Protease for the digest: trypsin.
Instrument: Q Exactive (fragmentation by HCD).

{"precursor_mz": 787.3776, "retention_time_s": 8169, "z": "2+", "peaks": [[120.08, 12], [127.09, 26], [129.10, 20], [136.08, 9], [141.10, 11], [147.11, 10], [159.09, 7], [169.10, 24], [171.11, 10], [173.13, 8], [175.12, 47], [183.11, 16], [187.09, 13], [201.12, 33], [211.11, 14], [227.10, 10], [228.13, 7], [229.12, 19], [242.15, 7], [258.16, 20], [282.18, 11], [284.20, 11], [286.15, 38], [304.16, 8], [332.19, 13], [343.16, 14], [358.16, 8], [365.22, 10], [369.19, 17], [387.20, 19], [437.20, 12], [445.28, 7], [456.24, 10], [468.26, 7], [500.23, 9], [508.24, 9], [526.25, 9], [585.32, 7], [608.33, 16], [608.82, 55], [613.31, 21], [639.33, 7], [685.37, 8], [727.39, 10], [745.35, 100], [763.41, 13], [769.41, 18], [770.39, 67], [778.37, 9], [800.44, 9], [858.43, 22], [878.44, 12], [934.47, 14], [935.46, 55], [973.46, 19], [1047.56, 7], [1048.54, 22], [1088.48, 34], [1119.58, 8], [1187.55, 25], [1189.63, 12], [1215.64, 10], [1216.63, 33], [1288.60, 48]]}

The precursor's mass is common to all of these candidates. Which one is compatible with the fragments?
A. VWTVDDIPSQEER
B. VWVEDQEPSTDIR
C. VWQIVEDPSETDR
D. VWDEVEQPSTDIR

It's A: VWTVDDIPSQEER. Per candidate, the matched b and y ions number 10 for A, 3 for B, 3 for C and 3 for D.

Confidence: 99%
What each peak is:
159.09	Imm-W
175.12	y1
258.16	a2
286.15	b2
304.16	y2
369.19	b3-H2O
387.20	b3
468.26	b4-H2O
745.35	y6
778.37	precursor-H2O^2
858.43	y7
973.46	y8
1088.48	y9
1187.55	y10
1288.60	y11
Probable co-eluting peptide: EVEPALGNGNFLGQK, 2+, precursor 786.90. Ions: y1 147.11, b2 229.12, y3 332.19, b3 358.16, y4 445.28, b5 526.25, b6 639.33, y9 934.47, y10 1047.56, y12 1215.64